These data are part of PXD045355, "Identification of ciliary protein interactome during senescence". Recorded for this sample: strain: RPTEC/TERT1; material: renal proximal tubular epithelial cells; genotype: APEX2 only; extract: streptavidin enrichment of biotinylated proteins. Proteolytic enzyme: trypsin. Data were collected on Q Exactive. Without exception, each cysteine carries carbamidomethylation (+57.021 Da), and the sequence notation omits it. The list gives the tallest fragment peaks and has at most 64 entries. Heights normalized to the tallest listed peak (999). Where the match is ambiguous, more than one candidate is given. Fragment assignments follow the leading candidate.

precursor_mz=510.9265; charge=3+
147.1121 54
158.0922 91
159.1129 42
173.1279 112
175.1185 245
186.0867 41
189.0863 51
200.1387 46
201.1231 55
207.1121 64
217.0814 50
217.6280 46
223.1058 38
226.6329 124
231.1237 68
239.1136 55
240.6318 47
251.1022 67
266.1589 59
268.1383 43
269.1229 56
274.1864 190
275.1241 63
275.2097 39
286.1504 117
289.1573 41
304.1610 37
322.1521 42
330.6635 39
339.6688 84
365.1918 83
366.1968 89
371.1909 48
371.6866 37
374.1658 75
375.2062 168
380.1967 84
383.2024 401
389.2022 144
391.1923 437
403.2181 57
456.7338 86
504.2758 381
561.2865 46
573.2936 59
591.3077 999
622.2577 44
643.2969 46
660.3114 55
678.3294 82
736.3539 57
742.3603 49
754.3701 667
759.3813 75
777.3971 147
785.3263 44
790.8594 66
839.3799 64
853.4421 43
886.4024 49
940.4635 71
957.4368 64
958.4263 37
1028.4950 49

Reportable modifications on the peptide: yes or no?
No modification to report.

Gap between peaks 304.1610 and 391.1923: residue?
Gap 87.0313: serine (S), residue mass 87.0320.

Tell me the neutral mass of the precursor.
Evaluating 3 × (m/z − 1.00728) gives 1529.758 Da.

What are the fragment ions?
y1 +R (175.1185) | y2 +E (304.1610) | y3 +S (391.1923) | y6 +YSI (754.3701) | y7 +V (853.4421) | b2 +KH (266.1589) | b3 +H (403.2181) | b6 +TSS (678.3294) | b6++ (339.6688) | b7 +V (777.3971) | b7++ (389.2022) | b8 +Y (940.4635) | y1-NH3 (158.0922) | y2-H2O (286.1504) | y3-NH3 (374.1658) | y6-H2O (736.3539) | b5-H2O (573.2936) | b6-H2O++ (330.6635) | b7-H2O (759.3813) | b7-H2O++ (380.1967) | internal-SI-CO (173.1279) | internal-TS (189.0863) | internal-SI (201.1231) | internal-SE (217.0814) | internal-YS-CO (223.1058) | internal-HT (239.1136) | internal-YS (251.1022) | internal-HH (275.1241)

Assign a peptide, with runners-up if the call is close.
* KHHTSSVYSISER - 0.99

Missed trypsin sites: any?
1, on the C-terminal side of K1.

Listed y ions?
y1, y2, y3, y6 and y7.

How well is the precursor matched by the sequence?
A theoretical m/z of 510.9268 puts the error at -0.6 ppm.